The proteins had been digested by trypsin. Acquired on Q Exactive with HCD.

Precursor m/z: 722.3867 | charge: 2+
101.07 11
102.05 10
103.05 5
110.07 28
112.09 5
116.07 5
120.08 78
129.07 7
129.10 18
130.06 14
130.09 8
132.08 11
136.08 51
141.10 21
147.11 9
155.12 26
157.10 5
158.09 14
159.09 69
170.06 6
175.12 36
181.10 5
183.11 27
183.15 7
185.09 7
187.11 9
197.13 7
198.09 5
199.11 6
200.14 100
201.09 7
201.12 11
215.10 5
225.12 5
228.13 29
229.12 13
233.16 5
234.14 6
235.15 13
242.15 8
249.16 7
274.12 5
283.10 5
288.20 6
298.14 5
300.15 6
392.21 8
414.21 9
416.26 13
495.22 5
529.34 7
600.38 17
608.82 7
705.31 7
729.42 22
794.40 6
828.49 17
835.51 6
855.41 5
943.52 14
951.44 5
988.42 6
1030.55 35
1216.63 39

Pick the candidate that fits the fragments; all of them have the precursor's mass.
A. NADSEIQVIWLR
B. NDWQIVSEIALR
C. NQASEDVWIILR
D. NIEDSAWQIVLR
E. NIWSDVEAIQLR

Candidate E. Matched ions (b and y): 2 for A, 2 for B, 2 for C, 5 for D and 13 for E.

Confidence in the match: high
Fragment annotation:
  200.14 a2
  159.09 imm W
  1216.63 y10
  175.12 y1
  1030.55 y9
  228.13 b2
  729.42 y6
  828.49 y7
  600.38 y5
  943.52 y8
  158.09 y1-NH3
  229.12 internal-VE
  416.26 y3
  201.12 internal-VE-CO
  101.07 imm Q
  102.05 imm E
  414.21 b3
  187.11 internal-DV-CO
  242.15 internal-IQ
  608.82 y10²⁺
  529.34 y4
  201.09 internal-EA
  288.20 y2
  300.15 internal-VEA
  274.12 internal-WS
  215.10 internal-DV
  112.09 imm R-NH3